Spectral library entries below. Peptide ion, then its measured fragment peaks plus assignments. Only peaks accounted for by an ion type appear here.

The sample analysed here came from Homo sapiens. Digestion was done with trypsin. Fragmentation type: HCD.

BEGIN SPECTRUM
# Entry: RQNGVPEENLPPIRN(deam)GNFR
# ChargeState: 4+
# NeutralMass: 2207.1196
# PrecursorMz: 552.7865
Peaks
• 175.119 — 0.194 "y1"
• 199.107 — 0.234 "int. PE-CO"
• 227.102 — 0.221 "int. PE"
• 228.619 — 0.078 "b4²⁺"
• 285.166 — 0.106 "b2"
• 356.146 — 0.163 "int. PEE"
• 399.209 — 0.102 "b3"
• 428.234 — 0.121 "a4"
• 456.230 — 1.000 "b4"
• 470.187 — 0.099 "int. PEEN"
• 487.764 — 0.095 "y8²⁺"
• 493.250 — 0.343 "y4"
• 527.304 — 0.712 "a5"
• 527.779 — 0.141 "y9-NH3²⁺"
• 536.288 — 0.702 "y9²⁺"
• 555.299 — 0.733 "b5"
• 592.830 — 0.085 "y10²⁺"
• 593.329 — 0.118 "y10²⁺+i"
• 649.851 — 0.209 "y11²⁺"
• 705.369 — 0.119 "y12-H2O²⁺"
• 714.371 — 0.428 "y12²⁺"
• 778.894 — 0.143 "y13²⁺"
• 779.398 — 0.206 "y13²⁺+i"
• 827.417 — 0.322 "y14²⁺"
END SPECTRUM
Est. probability: 0.99